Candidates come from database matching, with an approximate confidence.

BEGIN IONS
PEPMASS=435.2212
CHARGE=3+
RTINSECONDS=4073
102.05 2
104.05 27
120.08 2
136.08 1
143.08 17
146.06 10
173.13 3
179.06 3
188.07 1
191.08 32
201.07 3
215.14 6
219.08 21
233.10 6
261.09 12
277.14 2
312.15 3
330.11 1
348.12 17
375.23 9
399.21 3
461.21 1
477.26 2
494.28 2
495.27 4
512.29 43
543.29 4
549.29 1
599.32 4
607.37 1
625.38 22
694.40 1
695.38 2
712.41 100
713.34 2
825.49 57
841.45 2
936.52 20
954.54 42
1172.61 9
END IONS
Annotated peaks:
m/z 375.23: y3
m/z 512.29: y4
m/z 625.38: y5
m/z 712.41: y6
m/z 825.49: y7
m/z 954.54: y8
m/z 543.29: y9²⁺
m/z 1172.61: y10
m/z 219.08: b2
m/z 494.28: y4-H2O
m/z 495.27: y4-NH3
m/z 607.37: y5-H2O
m/z 694.40: y6-H2O
m/z 695.38: y6-NH3
m/z 936.52: y8-H2O
m/z 201.07: b2-H2O
m/z 191.08: a2
m/z 233.10: internal ME-CO
m/z 261.09: internal ME
m/z 330.11: internal SME-H2O
m/z 348.12: internal SME
m/z 461.21: internal SMEI
m/z 102.05: E immonium
m/z 104.05: M immonium
Suggested sequence: MSMEISIHRSL (prob. 99%)
PTMs: none | Molecular formula: C54H94N16O17S2 | Calculated monoisotopic mass: 1302.6424 Da | Precursor mass error: -0.5 ppm | Bond coverage: 8 of 10 | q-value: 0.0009 | From protein: Serine/threonine-protein kinase PLK1 (PLK1, P53350) | Protein's organism: Homo sapiens | Neutral mass: 1302.642 Da

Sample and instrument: The origin of the sample is Homo sapiens. The sample: strain: CD4.221 HLA-C*03:03 transfectant; material: B cell line cells; treatment: HIV-1 NL4-3 infection; extract: HLA class I-bound peptides (W6/32 immunoprecipitation). Peptides analyzed as is, no protease digest. Mass spectrometer: Orbitrap Fusion Lumos.